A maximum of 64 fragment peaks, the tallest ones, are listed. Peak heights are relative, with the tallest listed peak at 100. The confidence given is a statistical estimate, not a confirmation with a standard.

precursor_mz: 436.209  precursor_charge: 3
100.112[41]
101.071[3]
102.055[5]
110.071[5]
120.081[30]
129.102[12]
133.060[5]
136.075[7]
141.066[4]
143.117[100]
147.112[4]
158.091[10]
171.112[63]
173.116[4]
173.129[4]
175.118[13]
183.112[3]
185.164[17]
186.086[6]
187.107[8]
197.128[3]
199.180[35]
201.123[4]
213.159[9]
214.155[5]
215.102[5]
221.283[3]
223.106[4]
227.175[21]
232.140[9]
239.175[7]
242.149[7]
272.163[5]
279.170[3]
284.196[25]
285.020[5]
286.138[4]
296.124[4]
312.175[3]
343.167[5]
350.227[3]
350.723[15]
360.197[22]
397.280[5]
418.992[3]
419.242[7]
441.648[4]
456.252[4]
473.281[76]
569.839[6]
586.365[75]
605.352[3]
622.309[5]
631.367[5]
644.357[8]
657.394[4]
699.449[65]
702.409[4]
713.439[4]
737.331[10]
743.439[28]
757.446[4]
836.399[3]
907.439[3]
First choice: NADVAVDFYHR (moderate)
Fragment matches: 175.118 (y1), 312.175 (y2), 622.309 (y4), 737.331 (y5), 836.399 (y6), 907.439 (y7), 186.086 (b2), 158.091 (a2), 110.071 (H immonium), 120.081 (F immonium), 136.075 (Y immonium)

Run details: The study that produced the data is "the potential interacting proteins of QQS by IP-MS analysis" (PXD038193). Sample from Arabidopsis thaliana. Sample conditions: material: anthers; time: flower stage 12-15; genotype: wild type; extract: anti-GFP immunoprecipitation. The proteins were cleaved with trypsin. Instrument = LTQ; fragmentation = HCD.